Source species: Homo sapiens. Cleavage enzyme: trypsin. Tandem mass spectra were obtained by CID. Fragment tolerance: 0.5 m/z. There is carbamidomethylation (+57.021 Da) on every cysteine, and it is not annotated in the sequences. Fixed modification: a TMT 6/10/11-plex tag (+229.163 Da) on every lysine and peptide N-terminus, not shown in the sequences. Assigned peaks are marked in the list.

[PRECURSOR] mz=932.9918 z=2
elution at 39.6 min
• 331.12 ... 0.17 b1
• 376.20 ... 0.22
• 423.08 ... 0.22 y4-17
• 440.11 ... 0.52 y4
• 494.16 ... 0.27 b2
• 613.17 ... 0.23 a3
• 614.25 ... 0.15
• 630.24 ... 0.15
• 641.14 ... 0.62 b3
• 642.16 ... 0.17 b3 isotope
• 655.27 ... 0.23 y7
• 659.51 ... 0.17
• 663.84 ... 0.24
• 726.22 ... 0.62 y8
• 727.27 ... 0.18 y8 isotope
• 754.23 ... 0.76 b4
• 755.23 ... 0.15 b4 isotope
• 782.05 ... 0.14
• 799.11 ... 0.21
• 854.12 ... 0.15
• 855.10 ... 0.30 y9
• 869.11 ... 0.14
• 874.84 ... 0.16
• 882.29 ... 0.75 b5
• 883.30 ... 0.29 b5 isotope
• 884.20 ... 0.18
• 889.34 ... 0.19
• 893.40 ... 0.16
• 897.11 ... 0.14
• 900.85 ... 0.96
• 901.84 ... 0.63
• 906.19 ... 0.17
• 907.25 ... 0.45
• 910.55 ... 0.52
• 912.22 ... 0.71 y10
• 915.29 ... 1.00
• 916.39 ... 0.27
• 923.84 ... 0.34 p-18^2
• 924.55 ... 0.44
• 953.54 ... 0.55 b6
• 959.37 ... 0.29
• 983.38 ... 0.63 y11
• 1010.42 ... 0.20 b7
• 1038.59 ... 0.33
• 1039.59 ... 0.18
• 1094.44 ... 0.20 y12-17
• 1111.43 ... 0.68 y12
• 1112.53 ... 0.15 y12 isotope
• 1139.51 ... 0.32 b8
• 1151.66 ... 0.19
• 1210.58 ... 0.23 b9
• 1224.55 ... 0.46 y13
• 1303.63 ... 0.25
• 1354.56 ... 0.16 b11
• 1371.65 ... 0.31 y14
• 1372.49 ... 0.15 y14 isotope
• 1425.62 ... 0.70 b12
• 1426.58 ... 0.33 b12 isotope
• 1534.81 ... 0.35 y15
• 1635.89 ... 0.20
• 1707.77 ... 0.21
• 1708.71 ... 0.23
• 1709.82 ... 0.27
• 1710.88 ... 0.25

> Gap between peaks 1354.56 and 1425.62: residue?
With a residue mass of 71.04, alanine (A) matches the gap of 71.06.

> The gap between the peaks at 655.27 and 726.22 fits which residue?
Peak-to-peak difference 70.95; matches alanine (A), residue mass 71.04.

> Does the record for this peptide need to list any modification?
No, there is none to report.

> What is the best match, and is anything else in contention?
- TYFLQAGEASGAPPAR (0.99)

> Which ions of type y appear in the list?
y4, y7, y8, y9, y10, y11, y12, y13, y14 and y15.

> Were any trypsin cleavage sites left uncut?
No missed sites.